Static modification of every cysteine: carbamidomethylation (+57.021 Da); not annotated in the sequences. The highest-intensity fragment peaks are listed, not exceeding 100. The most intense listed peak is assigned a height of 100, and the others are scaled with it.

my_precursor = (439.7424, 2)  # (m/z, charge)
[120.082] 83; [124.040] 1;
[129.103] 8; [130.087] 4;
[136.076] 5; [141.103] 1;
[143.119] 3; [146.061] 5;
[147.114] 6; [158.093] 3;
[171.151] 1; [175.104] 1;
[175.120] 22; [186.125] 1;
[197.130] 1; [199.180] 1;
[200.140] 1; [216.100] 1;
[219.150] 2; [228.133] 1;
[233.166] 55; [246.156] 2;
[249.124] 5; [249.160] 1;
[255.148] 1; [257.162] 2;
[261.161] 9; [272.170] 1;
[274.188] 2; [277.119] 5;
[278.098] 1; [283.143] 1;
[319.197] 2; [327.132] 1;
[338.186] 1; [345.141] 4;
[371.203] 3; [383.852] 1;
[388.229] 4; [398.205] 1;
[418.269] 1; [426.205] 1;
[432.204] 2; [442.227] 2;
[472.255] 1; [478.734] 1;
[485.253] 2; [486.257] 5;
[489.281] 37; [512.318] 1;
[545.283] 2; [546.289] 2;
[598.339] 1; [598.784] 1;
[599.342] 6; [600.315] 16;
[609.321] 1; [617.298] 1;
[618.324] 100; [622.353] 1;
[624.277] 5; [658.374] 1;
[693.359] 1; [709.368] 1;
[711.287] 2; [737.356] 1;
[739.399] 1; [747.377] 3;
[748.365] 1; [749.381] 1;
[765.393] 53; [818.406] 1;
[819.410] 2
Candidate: LFETNVR (confidence 99%)
Formula: C39H63N11O12
Calculated mass: 877.4658 Da
Bond coverage: 6 of 6
Protein's organism: Arabidopsis thaliana
Neutral mass: 877.470 Da
Residues the ladder does not order: none
Fragment ions: y5+ = 618.324 | F immonium = 120.082 | a2+ = 233.166 | y6+ = 765.393 | y4+ = 489.281 | y1+ = 175.120 | y5-H2O+ = 600.315 | b2+ = 261.161 | FE-CO internal = 249.124 | FE internal = 277.119 | ETN internal = 345.141 | y3+ = 388.229 | y1-NH3+ = 158.093 | y6-H2O+ = 747.377 | y3-NH3+ = 371.203 | y2+ = 274.188 | y2-NH3+ = 257.162 | ETN-H2O internal = 327.132 | TN internal = 216.100 | y6-NH3+ = 748.365 | y4-NH3+ = 472.255

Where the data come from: In terms of species, the sample is from Arabidopsis thaliana. Sample conditions: strain: Col-0; genotype: wild type; material: seedlings (cotyledons); treatment: lincomycin; time: 6 days after sowing; extract: soluble protein fraction. Peptides were produced with trypsin as the protease. Instrument: Q Exactive.